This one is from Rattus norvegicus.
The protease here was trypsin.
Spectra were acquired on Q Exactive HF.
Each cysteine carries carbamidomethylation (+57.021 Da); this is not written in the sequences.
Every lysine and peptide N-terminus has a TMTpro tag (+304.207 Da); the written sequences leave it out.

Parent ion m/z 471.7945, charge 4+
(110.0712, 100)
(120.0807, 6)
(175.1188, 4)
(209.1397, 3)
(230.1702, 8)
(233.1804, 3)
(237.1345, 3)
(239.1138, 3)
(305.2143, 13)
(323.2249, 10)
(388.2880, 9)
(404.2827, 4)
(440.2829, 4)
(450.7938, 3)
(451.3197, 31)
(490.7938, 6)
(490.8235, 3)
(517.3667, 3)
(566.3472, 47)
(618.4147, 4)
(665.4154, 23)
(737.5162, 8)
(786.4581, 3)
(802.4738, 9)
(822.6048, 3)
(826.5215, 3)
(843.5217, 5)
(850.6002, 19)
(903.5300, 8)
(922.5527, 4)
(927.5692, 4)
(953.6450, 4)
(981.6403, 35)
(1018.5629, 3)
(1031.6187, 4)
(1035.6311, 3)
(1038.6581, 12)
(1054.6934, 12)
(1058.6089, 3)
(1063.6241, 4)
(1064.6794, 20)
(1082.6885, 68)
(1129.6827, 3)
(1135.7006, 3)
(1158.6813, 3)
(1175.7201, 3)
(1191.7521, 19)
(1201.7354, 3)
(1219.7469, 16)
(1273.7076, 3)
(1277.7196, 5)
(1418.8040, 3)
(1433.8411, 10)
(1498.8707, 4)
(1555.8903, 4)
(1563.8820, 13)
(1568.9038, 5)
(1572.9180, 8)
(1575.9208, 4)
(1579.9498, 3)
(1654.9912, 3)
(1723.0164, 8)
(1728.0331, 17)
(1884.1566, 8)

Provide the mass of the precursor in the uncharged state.
Neutral mass: 1883.149 Da; formula: (m/z − 1.00728) × 4.

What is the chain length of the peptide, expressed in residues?
A total of 8 residues.

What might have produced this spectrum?
KLMTHVDK
Est. probability: 0.99

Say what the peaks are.
imm(H) 110.0712, b4+ 1082.6885, y2+ 566.3472, b3+ 981.6403, y1+ 451.3197, y3+ 665.4154, b4-H2O+ 1064.6794, b2+ 850.6002, a5+ 1191.7521, b5+ 1219.7469, cleaved tag 305.2143, a4+ 1054.6934, b7+ 1433.8411, y4+ 802.4738, y5+ 903.5300, b1+ 737.5162, prec+ 1884.1566, a3+ 953.6450, b5-H2O+ 1201.7354, int(TH) 239.1138, int(HV-CO) 209.1397, a2+ 822.6048, int(HV) 237.1345